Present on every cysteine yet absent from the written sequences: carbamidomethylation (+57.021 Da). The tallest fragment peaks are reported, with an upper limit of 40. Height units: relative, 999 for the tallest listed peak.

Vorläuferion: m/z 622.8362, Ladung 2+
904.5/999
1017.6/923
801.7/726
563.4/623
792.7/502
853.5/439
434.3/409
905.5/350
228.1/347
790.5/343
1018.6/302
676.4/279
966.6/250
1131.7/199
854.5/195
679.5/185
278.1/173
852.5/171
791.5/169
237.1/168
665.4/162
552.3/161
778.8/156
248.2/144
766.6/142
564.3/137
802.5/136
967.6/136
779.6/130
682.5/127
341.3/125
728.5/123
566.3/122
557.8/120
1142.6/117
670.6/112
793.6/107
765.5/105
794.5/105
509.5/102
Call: ININNLEWTK
Estimated confidence: secure
Next best: none
Mass error: +1.4 ppm
Bond coverage: 8 of 9
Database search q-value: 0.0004
From protein: Fructose-bisphosphate aldolase (fba, Q602D6)
Residues: 23-32
Taxon: Mesomycoplasma hyopneumoniae
Termini: one end was not made by the enzyme
Order not fixed by the main ion series: T9-K10
Matched peaks:
* 228.1 = b2
* 248.2 = y2
* 341.3 = b3
* 434.3 = y3
* 509.5 = y8++
* 552.3 = b5-NH3
* 563.4 = y4
* 564.3 = y4 13C
* 566.3 = y9++
* 665.4 = b6-NH3
* 676.4 = y5
* 682.5 = b6
* 790.5 = y6
* 791.5 = y6 13C
* 904.5 = y7
* 905.5 = y7 13C
* 1017.6 = y8
* 1018.6 = y8 13C
* 1131.7 = y9

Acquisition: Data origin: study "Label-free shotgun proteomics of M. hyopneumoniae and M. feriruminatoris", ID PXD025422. Organisms in this study: Mesomycoplasma hyopneumoniae 232 and Mycoplasma feriruminatoris. Cleavage enzyme: trypsin. Instrument: LTQ Orbitrap Velos; fragmentation: CID. Fragments were measured at unit resolution, so match them within 0.5 m/z.